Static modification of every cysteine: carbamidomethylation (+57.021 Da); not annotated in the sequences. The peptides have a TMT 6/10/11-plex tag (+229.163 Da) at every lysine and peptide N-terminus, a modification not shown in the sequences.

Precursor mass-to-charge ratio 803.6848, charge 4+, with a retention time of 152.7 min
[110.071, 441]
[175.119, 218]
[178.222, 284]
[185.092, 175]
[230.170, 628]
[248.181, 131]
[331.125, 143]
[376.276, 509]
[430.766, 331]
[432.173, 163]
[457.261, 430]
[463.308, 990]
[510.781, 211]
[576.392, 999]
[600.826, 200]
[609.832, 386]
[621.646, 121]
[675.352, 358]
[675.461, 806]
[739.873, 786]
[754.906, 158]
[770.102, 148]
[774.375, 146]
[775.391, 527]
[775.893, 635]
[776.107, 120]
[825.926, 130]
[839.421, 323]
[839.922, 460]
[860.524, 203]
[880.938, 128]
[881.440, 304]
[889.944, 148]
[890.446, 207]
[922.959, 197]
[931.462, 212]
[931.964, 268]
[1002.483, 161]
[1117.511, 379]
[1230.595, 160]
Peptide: SKADCPTMEAQTTLTTNDIVISK [0.99]
Mods: only the fixed ones; Theoretical neutral mass: 3210.7085 Da; Bonds covered: 12 of 22; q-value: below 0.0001; Source protein: Protein Red (Ik, Q9Z1M8); Organism: Mus musculus; Measured neutral mass: 3210.710 Da; Order taken from the database: S1-D4, P6-T7, T13-I19
Labelled peaks:
[110.071, 441] unknown
[175.119, 218] unknown
[178.222, 284] unknown
[185.092, 175] unknown
[230.170, 628] tag ion
[248.181, 131] unknown
[331.125, 143] int TND
[376.276, 509] y1
[430.766, 331] b4(2+)
[432.173, 163] int TTND
[457.261, 430] unknown
[463.308, 990] y2
[510.781, 211] b5(2+)
[576.392, 999] y3
[600.826, 200] b7-H2O(2+)
[609.832, 386] b7(2+)
[621.646, 121] unknown
[675.352, 358] b8(2+)
[675.461, 806] y4
[739.873, 786] b9(2+)
[754.906, 158] unknown
[770.102, 148] unknown
[774.375, 146] unknown
[775.391, 527] b10(2+)
[775.893, 635] b10(2+)+i
[776.107, 120] unknown
[825.926, 130] unknown
[839.421, 323] b11(2+)
[839.922, 460] b11(2+)+i
[860.524, 203] b4
[880.938, 128] b12-H2O(2+)
[881.440, 304] b12-NH3(2+)
[889.944, 148] b12(2+)
[890.446, 207] b12(2+)+i
[922.959, 197] unknown
[931.462, 212] b13-H2O(2+)
[931.964, 268] b13-NH3(2+)
[1002.483, 161] unknown
[1117.511, 379] unknown
[1230.595, 160] unknown

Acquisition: The sample was prepared from Mus musculus. Digestion was done with trypsin. MS instrument: Orbitrap Fusion Lumos | fragmentation: HCD.